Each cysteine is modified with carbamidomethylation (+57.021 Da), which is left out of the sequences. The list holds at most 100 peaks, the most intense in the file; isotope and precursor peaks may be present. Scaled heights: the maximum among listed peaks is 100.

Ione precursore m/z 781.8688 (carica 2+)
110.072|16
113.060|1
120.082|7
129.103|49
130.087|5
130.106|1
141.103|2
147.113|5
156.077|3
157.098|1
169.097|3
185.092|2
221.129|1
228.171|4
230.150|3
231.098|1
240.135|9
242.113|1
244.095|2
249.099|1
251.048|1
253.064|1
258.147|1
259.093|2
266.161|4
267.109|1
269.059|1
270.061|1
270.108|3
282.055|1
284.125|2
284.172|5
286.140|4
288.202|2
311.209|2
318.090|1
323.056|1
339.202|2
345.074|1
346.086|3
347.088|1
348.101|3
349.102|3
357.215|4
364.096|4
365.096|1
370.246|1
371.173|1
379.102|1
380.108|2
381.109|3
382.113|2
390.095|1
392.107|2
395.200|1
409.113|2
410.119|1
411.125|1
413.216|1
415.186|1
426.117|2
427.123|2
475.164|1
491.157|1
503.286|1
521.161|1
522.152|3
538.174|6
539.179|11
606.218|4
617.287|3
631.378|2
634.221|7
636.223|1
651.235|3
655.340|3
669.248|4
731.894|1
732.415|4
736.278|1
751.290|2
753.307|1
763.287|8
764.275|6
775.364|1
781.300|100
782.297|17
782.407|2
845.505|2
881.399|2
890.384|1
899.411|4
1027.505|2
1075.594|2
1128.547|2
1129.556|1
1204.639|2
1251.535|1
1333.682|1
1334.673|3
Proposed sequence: EGTFTKEDIEEHK
Estimated confidence: almost certain
Modified residues: none; Molecular formula: C67H103N17O26; Calculated mass: 1561.7260 Da; Precursor error: -1.9 ppm; Protein's organism: Neurospora crassa; Observed mass: 1561.723 Da
Ion assignments: 129.103 y1-H2O; 110.072 immonium H; 120.082 immonium F; 284.172 y2; 147.113 y1; 130.087 y1-NH3; 899.411 y7; 266.161 y2-H2O; 270.108 b3-H2O; 655.340 y5; 881.399 y7-H2O; 1027.505 y8; 1128.547 y9; 395.200 y3-H2O; 130.106 y1-H2O+i; 890.384 b8-H2O; 1129.556 y9+i; 413.216 y3; 775.364 b7-H2O

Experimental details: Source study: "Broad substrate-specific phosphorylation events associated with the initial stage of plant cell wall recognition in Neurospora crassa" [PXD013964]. The material is from Neurospora crassa. Conditions of this sample: strain: FGSC 2489; genotype: wild type; medium: Vogel's salts, pre-grown on 2% sucrose; treatment: cellobiose; dose: 0.5%; time: 2 minute. The sample was digested using trypsin. Spectrometer: Q Exactive.